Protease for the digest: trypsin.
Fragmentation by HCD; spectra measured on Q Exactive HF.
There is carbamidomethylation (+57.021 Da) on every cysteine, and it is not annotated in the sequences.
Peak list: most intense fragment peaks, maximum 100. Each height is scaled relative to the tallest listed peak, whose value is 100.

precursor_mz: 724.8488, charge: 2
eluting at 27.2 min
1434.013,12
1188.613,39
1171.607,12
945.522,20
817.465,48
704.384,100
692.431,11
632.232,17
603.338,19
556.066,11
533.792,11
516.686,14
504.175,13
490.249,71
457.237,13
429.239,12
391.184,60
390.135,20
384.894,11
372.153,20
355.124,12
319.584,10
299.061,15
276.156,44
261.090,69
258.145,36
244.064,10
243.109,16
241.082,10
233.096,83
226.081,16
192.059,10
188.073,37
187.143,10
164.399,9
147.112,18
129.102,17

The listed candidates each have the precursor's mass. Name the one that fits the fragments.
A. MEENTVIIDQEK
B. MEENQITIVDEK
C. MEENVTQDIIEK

Option B. b and y ions with a match: 7 for A, 13 for B and 7 for C.

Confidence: confident, 99%
Ion assignments: 147.112 y1, 276.156 y2, 391.184 y3, 490.249 y4, 603.338 y5, 704.384 y6, 817.465 y7, 945.522 y8, 1188.613 y10, 261.090 b2, 390.135 b3, 504.175 b4, 632.232 b5, 129.102 y1-H2O, 258.145 y2-H2O, 233.096 a2, 243.109 internal NQ, 372.153 internal ENQ, 457.237 internal NQIT